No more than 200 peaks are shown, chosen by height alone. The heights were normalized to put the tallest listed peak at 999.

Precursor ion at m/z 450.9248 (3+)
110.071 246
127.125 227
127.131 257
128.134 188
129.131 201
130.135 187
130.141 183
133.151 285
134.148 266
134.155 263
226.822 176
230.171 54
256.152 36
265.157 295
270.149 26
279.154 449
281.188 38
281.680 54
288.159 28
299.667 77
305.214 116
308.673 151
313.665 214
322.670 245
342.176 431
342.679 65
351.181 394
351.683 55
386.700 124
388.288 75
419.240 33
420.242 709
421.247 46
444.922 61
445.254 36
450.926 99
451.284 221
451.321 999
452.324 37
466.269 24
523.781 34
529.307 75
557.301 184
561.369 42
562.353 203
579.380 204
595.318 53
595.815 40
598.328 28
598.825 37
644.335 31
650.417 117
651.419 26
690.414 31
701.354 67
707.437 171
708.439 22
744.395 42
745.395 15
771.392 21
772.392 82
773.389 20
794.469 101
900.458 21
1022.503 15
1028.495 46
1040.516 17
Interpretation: (+304.21)-DHSGAQK(+304.21)
How sure: confident, 99%
Error: -1.7 ppm
Share of listed intensity explained: 73%
Backbone bonds with an ion: 6 of 6
Neutral mass: 1349.753 Da
Residues the ladder does not order: none
Annotation: H immonium = 110.071; reporter ion = 127.125; reporter ion = 127.131; reporter ion = 128.134; reporter ion = 129.131; reporter ion = 130.135; reporter ion = 130.141; reporter ion = 133.151; reporter ion = 134.148; reporter ion = 134.155; b2-H2O²⁺ = 270.149; b2²⁺ = 279.154; y2-NH3²⁺ = 281.680; whole tag = 305.214; b3-H2O²⁺ = 313.665; b3²⁺ = 322.670; b4-H2O²⁺ = 342.176; b4-H2O²⁺+i = 342.679; b4²⁺ = 351.181; b4²⁺+i = 351.683; b5²⁺ = 386.700; b1 = 420.242; b1+i = 421.247; precursor-H2O³⁺ = 444.922; precursor-H2O³⁺+i = 445.254; precursor³⁺ = 450.926; y6²⁺ = 466.269; a2 = 529.307; b2 = 557.301; y2-H2O = 561.369; y2-NH3 = 562.353; y2 = 579.380; b3 = 644.335; y3 = 650.417; y3+i = 651.419; y4-NH3 = 690.414; b4 = 701.354; y4 = 707.437; y4+i = 708.439; a5 = 744.395; a5+i = 745.395; b5 = 772.392; b5+i = 773.389; y5 = 794.469; b6 = 900.458

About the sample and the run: Digestion was done with trypsin. What were the spectra measured on? Orbitrap Fusion Lumos.